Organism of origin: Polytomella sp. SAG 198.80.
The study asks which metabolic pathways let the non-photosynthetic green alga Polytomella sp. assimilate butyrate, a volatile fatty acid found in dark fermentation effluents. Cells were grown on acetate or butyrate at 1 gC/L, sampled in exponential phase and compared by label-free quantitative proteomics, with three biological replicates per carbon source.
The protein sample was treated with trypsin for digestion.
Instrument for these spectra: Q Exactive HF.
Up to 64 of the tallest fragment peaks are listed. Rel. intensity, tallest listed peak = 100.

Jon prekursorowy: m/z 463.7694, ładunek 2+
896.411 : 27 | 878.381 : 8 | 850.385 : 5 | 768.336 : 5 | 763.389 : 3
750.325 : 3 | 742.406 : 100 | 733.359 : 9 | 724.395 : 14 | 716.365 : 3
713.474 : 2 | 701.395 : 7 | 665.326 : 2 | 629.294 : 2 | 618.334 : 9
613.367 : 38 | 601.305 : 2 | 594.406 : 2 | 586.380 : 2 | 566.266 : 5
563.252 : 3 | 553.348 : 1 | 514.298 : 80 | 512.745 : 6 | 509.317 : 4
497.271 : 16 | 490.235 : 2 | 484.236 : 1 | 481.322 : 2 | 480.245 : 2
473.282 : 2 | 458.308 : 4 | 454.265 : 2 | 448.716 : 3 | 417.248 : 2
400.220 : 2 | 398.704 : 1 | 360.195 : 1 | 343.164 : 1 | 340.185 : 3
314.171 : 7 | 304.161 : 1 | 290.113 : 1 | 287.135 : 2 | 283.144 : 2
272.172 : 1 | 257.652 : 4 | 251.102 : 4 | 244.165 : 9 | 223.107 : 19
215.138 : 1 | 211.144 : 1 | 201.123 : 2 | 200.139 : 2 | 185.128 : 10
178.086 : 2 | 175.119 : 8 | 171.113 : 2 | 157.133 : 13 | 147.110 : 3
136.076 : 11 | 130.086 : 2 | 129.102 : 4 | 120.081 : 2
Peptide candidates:
  ALEVPLER 0.99
Calculated mass: 925.5233 Da; Mass error: +1.0 ppm; Explained intensity: 60%; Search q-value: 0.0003; Source protein: 1,4-alpha-glucan branching enzyme (PPAR00522_LOCUS14959, A0A7S0YKA0); Location: 147-154; Precursor neutral mass: 925.524 Da
Matched peaks:
175.119 y1 +R
304.161 y2 +E
417.248 y3 +L
514.298 y4 +P
257.652 y4^2
613.367 y5 +V
742.406 y6 +E
185.128 b2 +AL
314.171 b3 +E
287.135 y2-NH3
400.220 y3-NH3
497.271 y4-NH3
724.395 y6-H2O
157.133 a2
211.144 int PL
340.185 int PLE